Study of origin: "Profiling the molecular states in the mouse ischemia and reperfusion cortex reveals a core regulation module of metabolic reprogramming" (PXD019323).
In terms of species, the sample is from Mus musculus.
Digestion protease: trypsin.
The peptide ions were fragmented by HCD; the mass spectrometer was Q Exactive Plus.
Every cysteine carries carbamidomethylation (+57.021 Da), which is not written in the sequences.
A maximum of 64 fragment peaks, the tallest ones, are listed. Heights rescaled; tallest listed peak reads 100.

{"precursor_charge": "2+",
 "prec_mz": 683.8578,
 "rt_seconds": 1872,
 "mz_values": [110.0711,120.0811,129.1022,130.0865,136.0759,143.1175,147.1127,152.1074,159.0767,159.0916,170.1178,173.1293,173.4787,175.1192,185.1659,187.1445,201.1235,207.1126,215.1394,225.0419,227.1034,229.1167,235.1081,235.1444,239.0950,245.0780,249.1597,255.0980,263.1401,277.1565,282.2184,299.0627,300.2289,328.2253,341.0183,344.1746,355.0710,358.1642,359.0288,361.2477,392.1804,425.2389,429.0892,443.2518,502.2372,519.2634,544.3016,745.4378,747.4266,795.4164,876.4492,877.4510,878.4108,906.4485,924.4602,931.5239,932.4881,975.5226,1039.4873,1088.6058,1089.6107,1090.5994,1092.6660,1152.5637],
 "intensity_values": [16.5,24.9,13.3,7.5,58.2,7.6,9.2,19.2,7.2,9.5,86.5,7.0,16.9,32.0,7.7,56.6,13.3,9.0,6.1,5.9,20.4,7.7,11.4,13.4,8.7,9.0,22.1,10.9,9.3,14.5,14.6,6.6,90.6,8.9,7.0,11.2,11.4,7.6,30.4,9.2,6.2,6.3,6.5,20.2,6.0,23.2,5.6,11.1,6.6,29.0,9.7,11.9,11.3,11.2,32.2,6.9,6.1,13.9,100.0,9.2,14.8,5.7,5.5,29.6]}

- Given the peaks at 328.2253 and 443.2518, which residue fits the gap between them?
  The spacing comes out at 115.0265. That corresponds to aspartate (D), residue mass 115.0269.

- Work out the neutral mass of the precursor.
  1365.701 Da, which is the difference m/z − 1.00728 multiplied by 2.

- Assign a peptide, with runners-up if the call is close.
  K[hydroxyisobutyryl]LDELYGTWR - probable, 90%

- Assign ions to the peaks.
  175.1192 y1 | 519.2634 y4 | 795.4164 y6 | 924.4602 y7 | 1039.4873 y8 | 1152.5637 y9 | 328.2253 b2 | 443.2518 b3 | 344.1746 y2-NH3 | 502.2372 y4-NH3 | 906.4485 y7-H2O | 425.2389 b3-H2O | 187.1445 a1 | 300.2289 a2 | 159.0767 int(GT) | 201.1235 int(LD-CO) | 229.1167 int(LD) | 245.0780 int(DE) | 249.1597 int(LY-CO) | 277.1565 int(LY) | 358.1642 int(LDE) | 136.0759 Y immonium | 159.0916 W immonium

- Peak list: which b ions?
  b2 and b3.